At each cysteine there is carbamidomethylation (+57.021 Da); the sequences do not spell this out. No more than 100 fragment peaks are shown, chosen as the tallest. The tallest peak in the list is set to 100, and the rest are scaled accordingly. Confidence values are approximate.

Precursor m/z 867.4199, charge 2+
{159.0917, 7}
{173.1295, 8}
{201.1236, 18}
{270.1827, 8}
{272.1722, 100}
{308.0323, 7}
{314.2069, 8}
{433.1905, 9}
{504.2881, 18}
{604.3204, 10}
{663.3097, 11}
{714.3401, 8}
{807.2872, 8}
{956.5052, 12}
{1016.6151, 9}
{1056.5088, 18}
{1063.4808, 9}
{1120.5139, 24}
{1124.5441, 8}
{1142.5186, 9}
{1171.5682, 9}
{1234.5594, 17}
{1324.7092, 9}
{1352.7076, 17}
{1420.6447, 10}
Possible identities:
1) SILWNGPM[Oxidation]GVFEDPR (prob. 99%)
Modified residues: oxidation on M8
Formula: C78H116N20O23S
Mass error: +0.6 ppm
Bonds covered: 7 of 14
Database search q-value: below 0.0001
Protein: Phosphoglycerate kinase (pgk, A0A0D8FUS2)
Species: Ferrimicrobium acidiphilum
What each peak is:
ion	m/z
W immonium	159.0917
a2	173.1295
b2	201.1236
y2	272.1722
b3	314.2069
y5	663.3097
y10-CH4SO	1056.5088
y9	1063.4808
y10	1120.5139
y11	1234.5594
y12	1420.6447

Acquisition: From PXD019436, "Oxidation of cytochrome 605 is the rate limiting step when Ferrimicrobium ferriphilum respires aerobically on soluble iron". The sample under study is from Ferrimicrobium acidiphilum DSM 19497. Recorded for this sample: strain: DSM 19497; material: cells. Protease for the digest: trypsin. Note that the data were acquired on Orbitrap Fusion with HCD fragmentation.